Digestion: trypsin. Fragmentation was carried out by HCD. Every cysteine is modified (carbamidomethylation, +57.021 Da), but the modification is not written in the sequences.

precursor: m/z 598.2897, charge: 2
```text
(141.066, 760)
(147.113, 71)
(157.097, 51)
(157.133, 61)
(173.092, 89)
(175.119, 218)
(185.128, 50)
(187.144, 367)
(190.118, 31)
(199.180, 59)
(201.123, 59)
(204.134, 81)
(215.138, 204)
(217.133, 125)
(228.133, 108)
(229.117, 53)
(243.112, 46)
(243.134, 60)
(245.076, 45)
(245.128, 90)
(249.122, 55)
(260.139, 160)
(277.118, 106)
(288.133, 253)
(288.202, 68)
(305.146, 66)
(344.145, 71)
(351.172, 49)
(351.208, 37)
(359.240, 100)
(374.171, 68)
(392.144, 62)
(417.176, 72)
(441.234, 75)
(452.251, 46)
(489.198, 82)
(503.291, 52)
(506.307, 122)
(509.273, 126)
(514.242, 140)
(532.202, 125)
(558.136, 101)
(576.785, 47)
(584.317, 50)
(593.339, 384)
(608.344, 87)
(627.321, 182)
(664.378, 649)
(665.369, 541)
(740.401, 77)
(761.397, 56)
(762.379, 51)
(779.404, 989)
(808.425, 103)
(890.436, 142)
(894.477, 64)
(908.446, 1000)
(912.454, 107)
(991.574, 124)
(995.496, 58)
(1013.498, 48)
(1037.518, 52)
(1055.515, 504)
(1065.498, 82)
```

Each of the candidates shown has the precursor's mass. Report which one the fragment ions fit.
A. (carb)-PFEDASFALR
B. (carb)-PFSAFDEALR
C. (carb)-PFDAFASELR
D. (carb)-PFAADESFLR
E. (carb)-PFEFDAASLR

The answer is (carb)-PFEDASFALR, option A.

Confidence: almost certain
Annotated peaks: {"175.119": "y1", "288.202": "y2", "359.240": "y3", "506.307": "y4", "593.339": "y5", "664.378": "y6", "779.404": "y7", "908.446": "y8", "1055.515": "y9", "141.066": "b1", "288.133": "b2", "417.176": "b3", "532.202": "b4", "761.397": "y7-H2O", "762.379": "y7-NH3", "890.436": "y8-H2O", "260.139": "a2", "157.133": "int(AL-CO)", "185.128": "int(AL)", "245.076": "int(ED)", "249.122": "int(FE-CO)", "277.118": "int(FE)", "392.144": "int(FED)"}